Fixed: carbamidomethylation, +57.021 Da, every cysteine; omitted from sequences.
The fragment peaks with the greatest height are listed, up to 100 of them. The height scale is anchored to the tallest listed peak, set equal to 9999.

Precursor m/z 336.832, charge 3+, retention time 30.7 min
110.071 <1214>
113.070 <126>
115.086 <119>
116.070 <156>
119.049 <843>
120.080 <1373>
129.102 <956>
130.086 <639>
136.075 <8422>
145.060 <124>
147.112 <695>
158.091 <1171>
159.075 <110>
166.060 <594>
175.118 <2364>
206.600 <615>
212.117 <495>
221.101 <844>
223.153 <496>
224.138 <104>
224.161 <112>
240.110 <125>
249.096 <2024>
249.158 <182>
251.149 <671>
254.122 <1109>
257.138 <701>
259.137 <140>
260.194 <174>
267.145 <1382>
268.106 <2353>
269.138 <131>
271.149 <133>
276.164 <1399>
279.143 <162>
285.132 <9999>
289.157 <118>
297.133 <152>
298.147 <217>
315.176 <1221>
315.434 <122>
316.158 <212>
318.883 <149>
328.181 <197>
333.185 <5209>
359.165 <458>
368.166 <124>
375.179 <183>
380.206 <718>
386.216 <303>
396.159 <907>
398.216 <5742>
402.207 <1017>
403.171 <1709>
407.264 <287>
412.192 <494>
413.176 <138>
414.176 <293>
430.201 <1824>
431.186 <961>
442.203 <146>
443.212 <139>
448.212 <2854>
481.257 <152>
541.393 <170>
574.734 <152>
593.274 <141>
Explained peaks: 175.12 = y1 +R, 276.16 = y2 +T, 333.19 = y3 +G, 448.21 = y4 +N[Deamidated], 285.13 = b2 +FH, 398.22 = b3 +I, 158.09 = y1-NH3, 259.14 = y2-NH3, 315.18 = y3-H2O, 316.16 = y3-NH3, 430.20 = y4-H2O, 431.19 = y4-NH3, 297.13 = y5-H2O 2+, 380.21 = b3-H2O, 257.14 = a2, 159.08 = internal-GT, 223.15 = internal-HI-CO, 251.15 = internal-HI, 110.07 = Imm-H, 120.08 = Imm-F, 136.08 = Imm-Y
Candidate: FHIYN[Deamidated]GTR (prob. 0.99)
Calculated mass: 1007.4825 Da
Share of listed intensity explained: 68%
Neutral mass: 1007.474 Da
Residues whose order the peaks leave open: F1-H2

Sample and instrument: Organism: Homo sapiens. Peptides were generated by digestion with trypsin. The fragments were produced by HCD.